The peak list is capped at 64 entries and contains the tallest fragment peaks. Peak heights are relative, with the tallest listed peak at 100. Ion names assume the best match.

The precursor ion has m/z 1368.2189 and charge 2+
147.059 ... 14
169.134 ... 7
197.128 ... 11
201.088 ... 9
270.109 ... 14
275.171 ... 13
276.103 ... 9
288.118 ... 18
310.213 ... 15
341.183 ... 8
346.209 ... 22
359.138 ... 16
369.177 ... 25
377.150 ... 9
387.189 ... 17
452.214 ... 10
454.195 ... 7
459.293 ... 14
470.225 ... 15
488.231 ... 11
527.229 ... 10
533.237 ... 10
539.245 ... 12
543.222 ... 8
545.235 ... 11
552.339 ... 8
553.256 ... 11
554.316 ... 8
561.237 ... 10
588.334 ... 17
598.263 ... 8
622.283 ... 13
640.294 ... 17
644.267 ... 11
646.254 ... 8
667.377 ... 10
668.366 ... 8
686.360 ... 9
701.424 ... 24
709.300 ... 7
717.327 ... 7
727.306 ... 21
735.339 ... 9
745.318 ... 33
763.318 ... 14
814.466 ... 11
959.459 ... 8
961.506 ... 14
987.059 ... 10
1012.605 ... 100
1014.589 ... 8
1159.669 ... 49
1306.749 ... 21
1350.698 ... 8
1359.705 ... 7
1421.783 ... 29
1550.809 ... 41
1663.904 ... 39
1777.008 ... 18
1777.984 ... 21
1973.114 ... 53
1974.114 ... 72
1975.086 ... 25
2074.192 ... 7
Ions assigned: [(275.171, "y(3)"), (346.209, "y(4)"), (459.293, "y(5)"), (588.334, "y(6)"), (701.424, "y(7)"), (1012.605, "y(10)"), (1159.669, "y(11)"), (1306.749, "y(12)"), (1421.783, "y(13)"), (1550.809, "y(14)"), (1663.904, "y(15)"), (1777.008, "y(16)"), (1973.114, "y(18)"), (987.059, "y(18)^2+"), (201.088, "b(2)"), (288.118, "b(3)"), (387.189, "b(4)"), (561.237, "b(5)"), (763.318, "b(7)"), (959.459, "b(9)"), (270.109, "b(3)-H2O"), (369.177, "b(4)-H2O"), (543.222, "b(5)-H2O"), (644.267, "b(6)-H2O"), (745.318, "b(7)-H2O"), (533.237, "a(5)"), (735.339, "a(7)"), (1359.705, "precursor-NH3^2+"), (169.134, "internal-PV-CO"), (197.128, "internal-PV"), (276.103, "internal-C(pam)T"), (310.213, "internal-PVI"), (359.138, "internal-C(pam)TT-H2O"), (377.150, "internal-C(pam)TT"), (552.339, "internal-PVIIE"), (1974.114, "y(18) isotope")]
Putative peptide: AESVC(pam)TTPVIIEDFFPTILEIAGAK (probable)
Modified residues: propionamide on C5
Formula: C125H199N27O39S
Calculated mass: 2734.4139 Da
Error: +3.4 ppm
Explained intensity: 71%
Cleavages seen: 17 of 24
Protein's organism: Akkermansia muciniphila
Precursor neutral mass: 2734.423 Da

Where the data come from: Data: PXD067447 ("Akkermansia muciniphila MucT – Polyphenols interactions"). In terms of species, the sample is from Akkermansia muciniphila ATCC BAA-835. Sample details: strain: MucT (ATCC BAA-835); material: cells; medium: basal medium; treatment: vehicle control; time: 12 h. The protease used was trypsin. The mass spectrometer used was Orbitrap Exploris 480, with HCD as the fragmentation method.